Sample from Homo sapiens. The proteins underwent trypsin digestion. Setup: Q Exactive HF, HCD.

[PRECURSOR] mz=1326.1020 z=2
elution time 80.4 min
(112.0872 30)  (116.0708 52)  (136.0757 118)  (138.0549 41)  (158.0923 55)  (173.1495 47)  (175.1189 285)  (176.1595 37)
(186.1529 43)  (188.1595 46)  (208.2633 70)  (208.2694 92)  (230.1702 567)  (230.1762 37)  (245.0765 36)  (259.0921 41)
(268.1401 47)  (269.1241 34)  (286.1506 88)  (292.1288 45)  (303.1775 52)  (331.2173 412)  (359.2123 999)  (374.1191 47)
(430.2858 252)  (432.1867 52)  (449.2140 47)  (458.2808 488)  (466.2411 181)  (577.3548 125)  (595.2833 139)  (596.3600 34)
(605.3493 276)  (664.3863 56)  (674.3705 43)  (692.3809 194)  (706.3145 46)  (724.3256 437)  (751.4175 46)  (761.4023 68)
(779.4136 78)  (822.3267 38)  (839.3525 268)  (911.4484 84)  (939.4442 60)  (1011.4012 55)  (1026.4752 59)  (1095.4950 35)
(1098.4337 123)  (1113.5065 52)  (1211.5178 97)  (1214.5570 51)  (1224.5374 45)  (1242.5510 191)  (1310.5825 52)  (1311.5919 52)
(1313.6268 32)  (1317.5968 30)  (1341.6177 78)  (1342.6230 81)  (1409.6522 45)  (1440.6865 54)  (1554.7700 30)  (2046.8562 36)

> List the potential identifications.
(+229.16)-EVFSSC(+57.02)SSEVVLSGDDEEYQR
P(correct): 0.99
Not ruled out: none close

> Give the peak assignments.
* 359.2123 = b1
* 230.1702 = tag ion
* 458.2808 = b2
* 724.3256 = y5
* 331.2173 = a1
* 175.1189 = y1
* 605.3493 = b3
* 839.3525 = y6
* 430.2858 = a2
* 692.3809 = b4
* 1242.5510 = b9
* 466.2411 = y3
* 595.2833 = y4
* 577.3548 = a3
* 1098.4337 = y9
* 136.0757 = immonium Y
* 1211.5178 = y10
* 286.1506 = y2-17
* 911.4484 = a6
* 1342.6230 = b10+i
* 779.4136 = b5
* 1341.6177 = b10
* 761.4023 = b5-18
* 939.4442 = b6
* 1026.4752 = b7
* 664.3863 = a4
* 158.0923 = y1-17
* 1011.4012 = y8
* 1440.6865 = b11
* 1113.5065 = b8
* 1311.5919 = y11+i
* 1310.5825 = y11
* 303.1775 = y2
* 1214.5570 = a9
* 449.2140 = y3-17
* 374.1191 = internal DEE
* 751.4175 = a5
* 706.3145 = y5-18
* 1409.6522 = y12
* 292.1288 = internal YQ
* 1224.5374 = b9-18
* 674.3705 = b4-18
* 259.0921 = internal EE
* 822.3267 = y6-17
* 2046.8562 = y18
* 245.0765 = internal DE
* 1095.4950 = b8-18
* 1313.6268 = a10
* 112.0872 = immonium R-17
* 1317.5968 = prec-17^2

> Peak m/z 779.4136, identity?
It is b5 at m/z 779.4136: the first 5 residues (EVFSS), charge 1+.

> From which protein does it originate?
Neuroblast differentiation-associated protein AHNAK (AHNAK, Q09666), residues 103 to 123.

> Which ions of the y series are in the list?
y1, y2, y3, y4, y5, y6, y8, y9, y10, y11, y12 and y18.